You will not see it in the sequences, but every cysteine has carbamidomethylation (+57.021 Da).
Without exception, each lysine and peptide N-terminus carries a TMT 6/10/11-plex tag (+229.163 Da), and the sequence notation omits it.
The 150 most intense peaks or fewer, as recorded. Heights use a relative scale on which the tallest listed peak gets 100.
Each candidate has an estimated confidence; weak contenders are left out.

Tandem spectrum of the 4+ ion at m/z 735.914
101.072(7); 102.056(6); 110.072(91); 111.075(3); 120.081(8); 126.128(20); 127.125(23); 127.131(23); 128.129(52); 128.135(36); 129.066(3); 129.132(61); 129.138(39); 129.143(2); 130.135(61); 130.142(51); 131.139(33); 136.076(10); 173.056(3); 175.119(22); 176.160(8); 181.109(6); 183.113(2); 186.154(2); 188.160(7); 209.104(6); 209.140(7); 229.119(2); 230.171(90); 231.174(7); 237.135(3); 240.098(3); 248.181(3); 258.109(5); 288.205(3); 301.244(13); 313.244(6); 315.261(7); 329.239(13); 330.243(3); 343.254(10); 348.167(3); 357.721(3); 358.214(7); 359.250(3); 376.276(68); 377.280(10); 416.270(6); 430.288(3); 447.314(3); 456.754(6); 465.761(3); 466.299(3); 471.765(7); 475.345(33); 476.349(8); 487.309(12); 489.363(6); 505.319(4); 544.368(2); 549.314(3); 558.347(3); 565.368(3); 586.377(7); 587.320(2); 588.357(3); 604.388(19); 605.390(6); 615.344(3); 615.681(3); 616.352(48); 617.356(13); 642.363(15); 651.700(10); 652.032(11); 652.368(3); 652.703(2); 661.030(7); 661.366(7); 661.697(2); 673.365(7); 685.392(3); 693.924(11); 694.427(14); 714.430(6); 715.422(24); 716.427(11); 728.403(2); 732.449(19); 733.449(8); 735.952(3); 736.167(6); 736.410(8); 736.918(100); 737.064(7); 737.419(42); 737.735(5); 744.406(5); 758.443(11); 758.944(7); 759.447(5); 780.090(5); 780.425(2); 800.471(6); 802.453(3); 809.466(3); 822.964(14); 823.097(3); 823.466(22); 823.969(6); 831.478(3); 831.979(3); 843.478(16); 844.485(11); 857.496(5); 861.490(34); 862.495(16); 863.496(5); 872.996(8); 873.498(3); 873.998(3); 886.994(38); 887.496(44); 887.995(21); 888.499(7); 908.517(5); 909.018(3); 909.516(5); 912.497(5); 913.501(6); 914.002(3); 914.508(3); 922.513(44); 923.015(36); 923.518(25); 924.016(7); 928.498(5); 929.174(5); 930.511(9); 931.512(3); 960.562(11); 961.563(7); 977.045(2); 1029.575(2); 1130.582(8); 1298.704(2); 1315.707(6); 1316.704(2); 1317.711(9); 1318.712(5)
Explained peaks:
ion	m/z
y1	376.276
y2	475.345
y3	604.388
y4	732.449
y5	861.490
y6	960.562
y7(2+)	549.314
b1	329.239
b2	416.270
b3	487.309
b4	616.352
b5	715.422
b6	843.478
b7	930.511
b8	1029.575
b9(2+)	693.924
b10(2+)	758.443
b11(2+)	822.964
b12(2+)	886.994
b13(2+)	922.513
b14(3+)	661.030
y1-NH3	359.250
y3-H2O	586.377
y4-H2O	714.430
y4-H2O(2+)	357.721
y4-NH3(2+)	358.214
b7-H2O	912.497
b13-H2O(2+)	913.501
a1	301.244
a4	588.357
internal-AH-CO	181.109
internal-AH	209.104
internal-HV-CO	209.140
internal-EV	229.119
internal-HV	237.135
internal-EQ-H2O	240.098
internal-EQ	258.109
internal-SVK	544.368
internal-KEEQ	744.406
Imm-Q	101.072
Imm-E	102.056
Imm-H	110.072
cleaved tag	230.171
tag reporter	126.128
tag reporter	127.125
tag reporter	127.131
tag reporter	128.129
tag reporter	128.135
tag reporter	129.132
tag reporter	129.138
tag reporter	129.143
tag reporter	130.135
tag reporter	130.142
tag reporter	131.139
Imm-H iso1	111.075
cleaved tag iso1	231.174
b1 iso1	330.243
y1 iso1	377.280
y2 iso1	476.349
y3 iso1	605.390
b4 iso1	617.356
b14(3+) iso1	661.366
b14(3+) iso2	661.697
b9(2+) iso1	694.427
b5 iso1	716.427
y4 iso1	733.449
b10(2+) iso1	758.944
b10(2+) iso2	759.447
b11(2+) iso1	823.466
b11(2+) iso2	823.969
b6 iso1	844.485
y5 iso1	862.495
y5 iso2	863.496
b12(2+) iso1	887.496
b12(2+) iso2	887.995
b12(2+) iso3	888.499
b13-H2O(2+) iso1	914.002
b13-H2O(2+) iso2	914.508
b13(2+) iso1	923.015
b13(2+) iso2	923.518
b13(2+) iso3	924.016
b7 iso1	931.512
y6 iso1	961.563
Call: VSAEVQSVKEEQAHVEQEVK (prob. 99%)
Modified residues: only the fixed ones
Theoretical neutral mass: 2939.6173 Da
Explained intensity: 75%
Cleavages seen: 19 of 19
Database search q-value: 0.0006
Organism: Mus musculus
Observed mass: 2939.627 Da
Order not shown by the fragments: none

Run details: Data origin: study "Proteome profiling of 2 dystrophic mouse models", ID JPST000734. Species sampled: Mus musculus. Sample conditions: strain: C57BL/6 background; material: tibialis anterior muscle; health: mixed: healthy and Duchenne muscular dystrophy models; time: 80 weeks of age; multiplexed genotypes: wild type, mdx, mdx52 (3 mice each); fraction: IEF fraction 57. Peptides were generated by digestion with trypsin. Acquired on Q Exactive with HCD.